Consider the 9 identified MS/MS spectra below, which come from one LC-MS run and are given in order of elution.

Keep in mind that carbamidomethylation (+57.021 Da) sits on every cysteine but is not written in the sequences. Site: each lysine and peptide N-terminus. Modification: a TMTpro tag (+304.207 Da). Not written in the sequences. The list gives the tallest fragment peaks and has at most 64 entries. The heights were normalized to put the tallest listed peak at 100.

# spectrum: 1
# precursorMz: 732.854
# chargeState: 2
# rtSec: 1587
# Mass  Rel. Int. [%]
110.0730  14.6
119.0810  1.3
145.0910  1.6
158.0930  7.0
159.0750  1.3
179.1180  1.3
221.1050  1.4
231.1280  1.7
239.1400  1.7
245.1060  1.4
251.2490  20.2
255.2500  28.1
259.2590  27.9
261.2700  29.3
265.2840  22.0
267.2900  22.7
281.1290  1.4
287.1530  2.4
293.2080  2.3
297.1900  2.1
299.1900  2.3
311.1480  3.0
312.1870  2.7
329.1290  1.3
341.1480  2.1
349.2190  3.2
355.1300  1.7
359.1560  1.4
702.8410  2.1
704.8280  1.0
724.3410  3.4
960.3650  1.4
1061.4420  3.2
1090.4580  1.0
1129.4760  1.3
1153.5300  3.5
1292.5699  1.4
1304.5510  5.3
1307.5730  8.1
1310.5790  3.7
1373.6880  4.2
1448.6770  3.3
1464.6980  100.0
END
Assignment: VTCACQEHR
Conf.: 90%
Elemental formula: C52[13C]7H98N18[15N]2O19S2
From protein: Ras-related protein Rab-34 (Rab34, A0A9J7K0Q7)
Residues: 36-44
Assignments:
immonium H: 110.0730
y_1-NH3: 158.0930
parent-NH3++: 724.3410
y_7: 960.3650
y_8: 1061.4420
b_7: 1153.5300
parent: 1464.6980

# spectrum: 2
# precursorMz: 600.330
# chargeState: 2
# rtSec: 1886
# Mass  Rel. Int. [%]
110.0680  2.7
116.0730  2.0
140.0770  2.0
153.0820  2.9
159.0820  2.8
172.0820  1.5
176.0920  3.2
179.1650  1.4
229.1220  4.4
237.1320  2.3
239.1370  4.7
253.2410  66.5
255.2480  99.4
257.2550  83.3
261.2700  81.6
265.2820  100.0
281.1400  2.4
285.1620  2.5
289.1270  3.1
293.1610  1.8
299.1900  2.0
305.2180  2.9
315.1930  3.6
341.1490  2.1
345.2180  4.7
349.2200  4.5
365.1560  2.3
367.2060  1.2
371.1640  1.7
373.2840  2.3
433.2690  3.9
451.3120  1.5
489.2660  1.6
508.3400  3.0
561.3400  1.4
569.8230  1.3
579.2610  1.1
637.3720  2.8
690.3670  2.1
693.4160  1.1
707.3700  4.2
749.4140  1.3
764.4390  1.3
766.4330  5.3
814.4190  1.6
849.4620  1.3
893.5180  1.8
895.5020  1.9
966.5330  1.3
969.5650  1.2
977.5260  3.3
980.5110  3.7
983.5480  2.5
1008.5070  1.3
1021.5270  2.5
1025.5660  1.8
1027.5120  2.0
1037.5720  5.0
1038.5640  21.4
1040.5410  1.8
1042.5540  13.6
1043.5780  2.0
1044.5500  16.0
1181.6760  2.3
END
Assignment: STISSSASR
Conf.: 90%
Elemental formula: C42[13C]7H87N13[15N]2O19
Assignments:
y_6-NH3++: 289.1270
b_4: 693.4160
y_7: 707.3700
b_6-H2O: 849.4620

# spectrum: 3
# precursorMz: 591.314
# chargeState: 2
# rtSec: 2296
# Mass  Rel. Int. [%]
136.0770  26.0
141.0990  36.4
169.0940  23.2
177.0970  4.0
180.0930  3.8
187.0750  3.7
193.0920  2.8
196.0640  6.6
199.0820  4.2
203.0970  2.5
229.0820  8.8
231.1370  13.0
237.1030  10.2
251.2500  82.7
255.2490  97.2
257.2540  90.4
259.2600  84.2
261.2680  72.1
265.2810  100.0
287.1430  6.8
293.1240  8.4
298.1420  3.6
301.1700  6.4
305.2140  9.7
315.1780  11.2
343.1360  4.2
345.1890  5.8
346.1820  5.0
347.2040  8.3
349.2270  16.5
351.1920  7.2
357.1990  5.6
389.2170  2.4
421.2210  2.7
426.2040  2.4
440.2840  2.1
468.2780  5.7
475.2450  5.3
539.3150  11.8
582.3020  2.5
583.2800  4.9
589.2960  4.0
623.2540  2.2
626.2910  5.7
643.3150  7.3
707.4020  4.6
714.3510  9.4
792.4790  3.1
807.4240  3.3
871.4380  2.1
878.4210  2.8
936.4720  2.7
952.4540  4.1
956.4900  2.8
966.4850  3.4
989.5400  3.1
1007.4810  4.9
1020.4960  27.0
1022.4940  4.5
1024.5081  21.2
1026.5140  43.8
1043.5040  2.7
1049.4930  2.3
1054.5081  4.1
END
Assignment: YAPAEGNR
Conf.: 90%
Elemental formula: C45[13C]7H81N13[15N]2O16
Assignments:
immonium Y: 136.0770
tag ion: 305.2140
y_3: 346.1820
a_1: 440.2840
b_1: 468.2780
b_2: 539.3150
parent-H2O++: 582.3020
y_6-NH3: 626.2910
y_6: 643.3150
b_4: 707.4020
y_7: 714.3510

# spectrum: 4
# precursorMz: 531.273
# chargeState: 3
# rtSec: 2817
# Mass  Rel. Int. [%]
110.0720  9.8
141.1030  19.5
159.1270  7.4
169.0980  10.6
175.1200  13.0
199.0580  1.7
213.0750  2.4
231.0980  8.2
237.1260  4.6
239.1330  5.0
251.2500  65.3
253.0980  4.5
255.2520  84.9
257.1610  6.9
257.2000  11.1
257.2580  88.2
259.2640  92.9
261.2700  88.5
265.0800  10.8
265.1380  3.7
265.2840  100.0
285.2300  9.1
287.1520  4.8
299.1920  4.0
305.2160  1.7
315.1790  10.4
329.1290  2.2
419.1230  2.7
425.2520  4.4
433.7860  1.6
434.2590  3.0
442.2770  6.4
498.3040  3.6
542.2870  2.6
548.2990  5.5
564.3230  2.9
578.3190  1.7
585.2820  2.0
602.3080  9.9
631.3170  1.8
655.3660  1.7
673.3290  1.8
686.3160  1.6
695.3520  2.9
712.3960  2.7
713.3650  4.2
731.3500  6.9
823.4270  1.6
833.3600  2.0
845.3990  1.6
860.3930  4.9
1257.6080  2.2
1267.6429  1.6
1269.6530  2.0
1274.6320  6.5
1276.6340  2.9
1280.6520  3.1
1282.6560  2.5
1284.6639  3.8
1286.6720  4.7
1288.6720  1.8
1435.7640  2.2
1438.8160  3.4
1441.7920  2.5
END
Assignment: ENM(ox)GQGIMVHR
Conf.: 90%
Elemental formula: C59[13C]7H111N19[15N]2O20S2
Assignments:
immonium H: 110.0720
y_1: 175.1200
tag ion: 305.2160
b_1: 434.2590
y_4: 542.2870
b_2: 548.2990
y_5: 655.3660
y_6-NH3: 695.3520
y_6: 712.3960
y_7-NH3: 823.4270
b_9: 1280.6520

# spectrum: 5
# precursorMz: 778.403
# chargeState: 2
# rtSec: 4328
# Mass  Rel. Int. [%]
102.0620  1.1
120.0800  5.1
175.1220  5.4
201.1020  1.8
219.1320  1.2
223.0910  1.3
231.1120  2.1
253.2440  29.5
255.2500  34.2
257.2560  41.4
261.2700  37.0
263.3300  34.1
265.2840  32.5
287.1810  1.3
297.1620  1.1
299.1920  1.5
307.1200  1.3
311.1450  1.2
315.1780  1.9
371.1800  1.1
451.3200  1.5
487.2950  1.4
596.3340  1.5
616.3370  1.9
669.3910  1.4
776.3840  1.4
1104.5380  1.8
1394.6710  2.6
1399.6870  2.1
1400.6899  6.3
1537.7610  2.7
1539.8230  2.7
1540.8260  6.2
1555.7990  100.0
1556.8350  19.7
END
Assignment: FGSSQEEALQR
Conf.: 90%
Elemental formula: C60[13C]7H107N17[15N]2O23
Assignments:
immonium F: 120.0800
y_1: 175.1220
y_4: 487.2950
b_3: 596.3340
y_5: 616.3370
y_10: 1104.5380
parent: 1555.7990

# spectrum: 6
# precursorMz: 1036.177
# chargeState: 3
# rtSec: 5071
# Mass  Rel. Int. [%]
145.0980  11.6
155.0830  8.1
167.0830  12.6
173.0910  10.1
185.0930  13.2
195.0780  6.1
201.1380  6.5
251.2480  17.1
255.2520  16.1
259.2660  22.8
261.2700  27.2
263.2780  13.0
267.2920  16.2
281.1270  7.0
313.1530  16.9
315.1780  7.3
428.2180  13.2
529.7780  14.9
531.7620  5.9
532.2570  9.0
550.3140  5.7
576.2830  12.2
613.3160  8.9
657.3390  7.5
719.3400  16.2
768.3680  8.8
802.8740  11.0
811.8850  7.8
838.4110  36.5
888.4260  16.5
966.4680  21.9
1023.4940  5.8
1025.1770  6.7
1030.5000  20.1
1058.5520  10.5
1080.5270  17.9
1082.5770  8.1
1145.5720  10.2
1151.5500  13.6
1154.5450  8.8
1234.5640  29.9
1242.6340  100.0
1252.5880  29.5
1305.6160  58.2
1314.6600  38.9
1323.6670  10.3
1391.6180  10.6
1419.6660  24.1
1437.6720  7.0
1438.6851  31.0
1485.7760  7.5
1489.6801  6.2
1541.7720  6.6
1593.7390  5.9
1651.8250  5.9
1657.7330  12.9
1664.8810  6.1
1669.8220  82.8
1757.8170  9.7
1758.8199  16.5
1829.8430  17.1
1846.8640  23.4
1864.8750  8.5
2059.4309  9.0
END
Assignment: ASSCQQGGATANPSATAPSPQLSSEIER
Conf.: 90%
Elemental formula: C120[13C]7H209N37[15N]2O49S
Assignments:
internal AT-CO: 145.0980
internal AT-H2O: 155.0830
internal PS-H2O: 167.0830
internal AT: 173.0910
internal PS: 185.0930
internal SPQ: 313.1530
internal PSATA: 428.2180
y_9++: 529.7780
b_3: 550.3140
y_11-NH3++: 613.3160
y_12++: 657.3390
b_5: 838.4110
b_6: 966.4680
b_7: 1023.4940
parent-NH3+++: 1030.5000
y_9: 1058.5520
b_8: 1080.5270
y_10: 1145.5720
b_9: 1151.5500
b_10-H2O: 1234.5640
y_11: 1242.6340
b_10: 1252.5880
b_11-H2O: 1305.6160
b_12-H2O: 1419.6660
b_12: 1437.6720
y_14: 1485.7760
y_16-H2O: 1651.8250
y_16: 1669.8220
b_17-H2O: 1846.8640
b_17: 1864.8750

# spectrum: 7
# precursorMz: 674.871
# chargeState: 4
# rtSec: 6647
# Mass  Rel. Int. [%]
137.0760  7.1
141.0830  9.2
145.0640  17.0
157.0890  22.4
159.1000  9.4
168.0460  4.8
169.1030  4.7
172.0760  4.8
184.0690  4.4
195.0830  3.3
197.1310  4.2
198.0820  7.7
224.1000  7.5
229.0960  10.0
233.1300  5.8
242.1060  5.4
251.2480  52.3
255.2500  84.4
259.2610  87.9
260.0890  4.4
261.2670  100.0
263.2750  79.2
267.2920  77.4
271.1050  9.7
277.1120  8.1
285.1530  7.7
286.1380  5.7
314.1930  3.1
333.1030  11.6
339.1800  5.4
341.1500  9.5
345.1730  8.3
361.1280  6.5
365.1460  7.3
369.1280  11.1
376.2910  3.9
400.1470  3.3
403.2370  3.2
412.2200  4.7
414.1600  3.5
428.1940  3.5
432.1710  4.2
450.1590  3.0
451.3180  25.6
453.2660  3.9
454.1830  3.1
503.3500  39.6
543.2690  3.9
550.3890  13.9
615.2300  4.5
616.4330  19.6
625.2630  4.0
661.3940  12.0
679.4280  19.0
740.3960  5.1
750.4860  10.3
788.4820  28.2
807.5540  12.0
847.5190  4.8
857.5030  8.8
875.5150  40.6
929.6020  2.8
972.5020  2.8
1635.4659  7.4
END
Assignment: VVLGDSVSGGTSDQPSGVAEVK
Conf.: 90%
Elemental formula: C103[13C]14H196N26[15N]4O41
Assignments:
a_1: 376.2910
y_1: 451.3180
b_2: 503.3500
y_2: 550.3890
b_3: 616.4330
y_3: 679.4280
b_5: 788.4820
a_6: 847.5190
b_6-H2O: 857.5030
b_6: 875.5150

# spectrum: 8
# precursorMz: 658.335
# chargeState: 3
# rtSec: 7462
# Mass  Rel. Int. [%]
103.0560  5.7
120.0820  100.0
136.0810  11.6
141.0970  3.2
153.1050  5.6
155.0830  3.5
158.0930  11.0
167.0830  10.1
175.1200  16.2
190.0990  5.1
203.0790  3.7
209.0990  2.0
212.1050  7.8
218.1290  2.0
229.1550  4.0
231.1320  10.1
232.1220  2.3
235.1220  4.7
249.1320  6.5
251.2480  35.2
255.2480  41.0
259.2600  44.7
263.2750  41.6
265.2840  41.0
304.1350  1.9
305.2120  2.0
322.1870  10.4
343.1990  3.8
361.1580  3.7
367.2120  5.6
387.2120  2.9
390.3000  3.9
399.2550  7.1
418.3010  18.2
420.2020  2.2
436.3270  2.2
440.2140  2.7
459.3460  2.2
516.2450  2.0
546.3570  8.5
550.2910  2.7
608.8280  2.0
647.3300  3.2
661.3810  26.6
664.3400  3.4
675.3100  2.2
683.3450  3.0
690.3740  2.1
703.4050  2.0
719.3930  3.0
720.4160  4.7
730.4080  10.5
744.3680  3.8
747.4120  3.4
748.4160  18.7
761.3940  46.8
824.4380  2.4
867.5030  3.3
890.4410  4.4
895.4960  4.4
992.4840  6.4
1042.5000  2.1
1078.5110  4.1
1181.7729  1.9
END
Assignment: LQDSFSTEPNLDFR
Conf.: 99%
Elemental formula: C81[13C]7H134N20[15N]2O29
Assignments:
immonium F: 120.0820
y_1-NH3: 158.0930
y_1: 175.1200
internal PN: 212.1050
tag ion: 305.2120
y_2: 322.1870
a_1: 390.3000
b_1: 418.3010
internal PNLD: 440.2140
b_2: 546.3570
y_4: 550.2910
b_3: 661.3810
y_5: 664.3400
a_4: 720.4160
b_4-H2O: 730.4080
y_6-NH3: 744.3680
b_4: 748.4160
y_6: 761.3940
y_7: 890.4410
b_5: 895.4960
y_9: 1078.5110

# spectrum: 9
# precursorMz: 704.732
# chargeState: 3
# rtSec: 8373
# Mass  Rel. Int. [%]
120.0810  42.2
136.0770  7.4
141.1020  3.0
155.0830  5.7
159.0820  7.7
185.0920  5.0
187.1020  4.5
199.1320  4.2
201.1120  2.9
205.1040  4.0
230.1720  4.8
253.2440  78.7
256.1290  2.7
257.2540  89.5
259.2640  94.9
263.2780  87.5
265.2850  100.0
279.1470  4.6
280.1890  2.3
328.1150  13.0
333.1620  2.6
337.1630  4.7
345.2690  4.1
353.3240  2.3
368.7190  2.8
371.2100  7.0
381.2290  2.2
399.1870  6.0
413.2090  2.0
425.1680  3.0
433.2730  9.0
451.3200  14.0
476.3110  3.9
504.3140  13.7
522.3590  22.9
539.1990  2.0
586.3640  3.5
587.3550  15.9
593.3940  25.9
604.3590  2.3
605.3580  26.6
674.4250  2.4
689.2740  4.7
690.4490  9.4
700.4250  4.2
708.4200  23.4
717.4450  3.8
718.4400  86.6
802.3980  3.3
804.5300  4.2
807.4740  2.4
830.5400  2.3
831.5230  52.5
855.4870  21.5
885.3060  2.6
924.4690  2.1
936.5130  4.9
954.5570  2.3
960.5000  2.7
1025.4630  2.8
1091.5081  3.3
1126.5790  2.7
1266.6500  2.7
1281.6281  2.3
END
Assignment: QATLIPDDVFDAAK
Conf.: 99%
Elemental formula: C83[13C]14H156N18[15N]4O29
Assignments:
immonium F: 120.0810
internal PDD: 328.1150
b_1: 433.2730
y_1: 451.3200
a_2: 476.3110
b_2: 504.3140
y_2: 522.3590
y_3: 593.3940
b_3: 605.3580
internal PDDVFD: 689.2740
a_4: 690.4490
b_4-H2O: 700.4250
y_4: 708.4200
b_4: 718.4400
b_5: 831.5230
y_5: 855.4870
y_6: 954.5570

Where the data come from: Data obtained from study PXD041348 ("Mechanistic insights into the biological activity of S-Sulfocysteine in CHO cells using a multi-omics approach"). Organism(s): Cricetulus griseus. Conditions of this sample: run type: fraction series; strain: CHO-K1 GS; material: cells; extract: tryptic peptides, high pH reversed-phase fraction; fraction: fraction 2. The peptides result from digestion with trypsin. Source instrument: timsTOF Pro.